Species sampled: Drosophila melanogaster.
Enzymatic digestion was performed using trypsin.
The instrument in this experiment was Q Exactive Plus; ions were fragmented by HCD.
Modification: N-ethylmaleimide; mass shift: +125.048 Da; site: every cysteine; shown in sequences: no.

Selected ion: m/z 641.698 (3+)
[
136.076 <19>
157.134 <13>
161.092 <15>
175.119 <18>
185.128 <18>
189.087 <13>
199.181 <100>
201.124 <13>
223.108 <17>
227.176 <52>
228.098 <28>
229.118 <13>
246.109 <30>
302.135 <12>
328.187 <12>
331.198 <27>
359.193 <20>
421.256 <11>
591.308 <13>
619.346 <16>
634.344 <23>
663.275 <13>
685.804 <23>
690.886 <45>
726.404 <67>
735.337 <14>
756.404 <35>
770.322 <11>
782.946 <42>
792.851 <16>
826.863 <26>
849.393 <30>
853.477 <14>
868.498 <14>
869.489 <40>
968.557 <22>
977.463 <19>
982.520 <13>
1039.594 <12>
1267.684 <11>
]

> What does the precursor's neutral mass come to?
Evaluating 3 × (m/z − 1.00728) gives 1922.072 Da.

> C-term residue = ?
Arginine, symbol R.

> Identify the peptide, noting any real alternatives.
TSGLLALNNAVIHAYSLR[Label:13C(6)15N(4)]
Reliability: firm
Competing matches: n/a

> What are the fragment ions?
185.128 [y1], 619.346 [y5], 756.404 [y6], 869.489 [y7], 968.557 [y8], 1039.594 [y9], 1267.684 [y11], 634.344 [y11++], 690.886 [y12++], 726.404 [y13++], 782.946 [y14++], 189.087 [b2], 246.109 [b3], 359.193 [b4], 228.098 [b3-H2O], 161.092 [a2], 331.198 [a4], 199.181 [internal LL-CO], 201.124 [internal SL], 227.176 [internal LL], 421.256 [internal AVIH], 136.076 [immonium Y]

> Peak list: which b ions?
b2, b3 and b4.

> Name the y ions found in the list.
y1, y5, y6, y7, y8, y9, y11, y12, y13 and y14.

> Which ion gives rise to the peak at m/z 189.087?
The ion observed at m/z 189.087 is b2. It represents the first 2 residues (TS), charge 1+.